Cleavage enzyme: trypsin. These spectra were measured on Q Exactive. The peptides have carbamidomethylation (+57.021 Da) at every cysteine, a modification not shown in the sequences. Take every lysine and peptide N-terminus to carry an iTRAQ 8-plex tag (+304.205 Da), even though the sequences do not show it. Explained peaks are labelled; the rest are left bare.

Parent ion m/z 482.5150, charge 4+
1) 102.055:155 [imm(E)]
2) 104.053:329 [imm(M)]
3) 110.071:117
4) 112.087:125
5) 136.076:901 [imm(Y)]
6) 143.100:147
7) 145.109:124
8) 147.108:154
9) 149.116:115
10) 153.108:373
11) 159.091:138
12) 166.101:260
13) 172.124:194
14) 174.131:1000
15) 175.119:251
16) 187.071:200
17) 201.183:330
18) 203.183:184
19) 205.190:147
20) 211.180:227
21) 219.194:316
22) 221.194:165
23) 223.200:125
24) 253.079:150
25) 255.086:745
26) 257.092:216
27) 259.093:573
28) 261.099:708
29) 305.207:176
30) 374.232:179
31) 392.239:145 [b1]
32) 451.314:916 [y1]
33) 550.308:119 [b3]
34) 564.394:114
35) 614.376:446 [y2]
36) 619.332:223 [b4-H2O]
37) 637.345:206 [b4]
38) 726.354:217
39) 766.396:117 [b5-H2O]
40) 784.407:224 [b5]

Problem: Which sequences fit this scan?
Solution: STGSFVGELMYK - confident, 99%

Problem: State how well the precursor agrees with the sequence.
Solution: Calc. m/z 482.5168, error -3.8 ppm.

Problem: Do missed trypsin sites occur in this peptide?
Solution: None were missed.

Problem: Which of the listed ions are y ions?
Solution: y1 and y2.